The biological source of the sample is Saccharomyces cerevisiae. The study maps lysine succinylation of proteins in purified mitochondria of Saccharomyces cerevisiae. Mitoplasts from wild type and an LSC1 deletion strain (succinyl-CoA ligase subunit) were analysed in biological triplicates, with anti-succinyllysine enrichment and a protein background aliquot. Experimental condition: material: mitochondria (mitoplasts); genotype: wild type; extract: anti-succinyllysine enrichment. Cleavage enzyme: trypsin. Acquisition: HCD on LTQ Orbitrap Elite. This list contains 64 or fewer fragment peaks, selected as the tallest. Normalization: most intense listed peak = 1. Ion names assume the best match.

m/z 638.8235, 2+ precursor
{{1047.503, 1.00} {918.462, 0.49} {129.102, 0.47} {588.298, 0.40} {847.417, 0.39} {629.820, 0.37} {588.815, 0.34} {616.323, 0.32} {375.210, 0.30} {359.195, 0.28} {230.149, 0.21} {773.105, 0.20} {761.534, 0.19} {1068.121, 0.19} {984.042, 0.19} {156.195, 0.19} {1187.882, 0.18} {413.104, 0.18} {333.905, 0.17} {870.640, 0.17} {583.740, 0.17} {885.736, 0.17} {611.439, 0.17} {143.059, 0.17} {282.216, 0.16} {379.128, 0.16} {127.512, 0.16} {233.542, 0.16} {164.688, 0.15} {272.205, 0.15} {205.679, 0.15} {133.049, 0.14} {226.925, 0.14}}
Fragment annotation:
- 847.42: y6
- 918.46: y7
- 1047.50: y8
- 588.30: y9^2
- 230.15: b2
- 359.20: b3
- 629.82: prec-H2O^2
Candidate sequences:
1. TKEASELK[Succinyl]DR 90%
Mass error: +1.4 ppm
Explained intensity: 38%
Backbone bonds with an ion: 4 of 9
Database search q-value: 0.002
Protein's organism: Saccharomyces cerevisiae
Stretches of unproven order: S5-R10